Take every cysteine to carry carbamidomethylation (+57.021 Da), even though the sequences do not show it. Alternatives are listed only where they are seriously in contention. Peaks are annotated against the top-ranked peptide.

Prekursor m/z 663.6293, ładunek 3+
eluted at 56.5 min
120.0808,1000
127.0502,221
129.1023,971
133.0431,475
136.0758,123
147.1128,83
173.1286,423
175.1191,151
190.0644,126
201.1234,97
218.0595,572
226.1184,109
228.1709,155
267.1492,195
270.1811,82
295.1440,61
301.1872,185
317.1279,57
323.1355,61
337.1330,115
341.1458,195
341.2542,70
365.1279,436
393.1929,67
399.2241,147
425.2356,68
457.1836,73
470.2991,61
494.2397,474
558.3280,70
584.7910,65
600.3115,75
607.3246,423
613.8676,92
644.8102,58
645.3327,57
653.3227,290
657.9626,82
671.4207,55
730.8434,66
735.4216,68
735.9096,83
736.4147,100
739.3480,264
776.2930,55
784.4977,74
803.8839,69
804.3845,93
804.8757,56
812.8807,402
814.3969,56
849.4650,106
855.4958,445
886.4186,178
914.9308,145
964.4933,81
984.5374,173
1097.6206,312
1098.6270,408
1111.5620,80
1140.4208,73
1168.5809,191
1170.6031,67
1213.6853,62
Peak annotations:
  175.1191 y1 +R
  393.1929 y3 +SM
  494.2397 y4 +T
  607.3246 y5 +I
  735.4216 y6 +K
  849.4650 y7 +N
  425.2356 y7^2+
  964.4933 y8 +D
  1111.5620 y9 +F
  1168.5809 y10 +G
  584.7910 y10^2+
  653.3227 y11^2+ +H
  739.3480 y13^2+ +GD
  812.8807 y14^2+ +F
  886.4186 y15^2+ +F
  914.9308 y16^2+ +G
  218.0595 b2 +CG
  365.1279 b3 +F
  1140.4208 b10
  644.8102 y11-17^2+
  730.8434 y13-17^2+
  803.8839 y14-18^2+
  133.0431 a1
  190.0644 a2
  337.1330 a3
  657.9626 parent-17^3+
  267.1492 internal-FF-28
  295.1440 internal-FF
  457.1836 internal-FGDH
  120.0808 imm(F)
  804.3845 y14-18^2+ iso1
Possible peptides:
* CGFFGDHGFDNKITSMR	99%
Mods: only the fixed ones
Molecular formula: C86H125N25O26S2
Calculated monoisotopic mass: 1987.8669 Da
Bond coverage: 14 of 16
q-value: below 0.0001
Precursor neutral mass: 1987.866 Da

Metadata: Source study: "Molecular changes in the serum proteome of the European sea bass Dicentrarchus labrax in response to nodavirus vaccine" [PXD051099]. The sample originates from Dicentrarchus labrax. Sample details: material: blood serum. The proteins had been digested by trypsin. The data come from Orbitrap Exploris 480.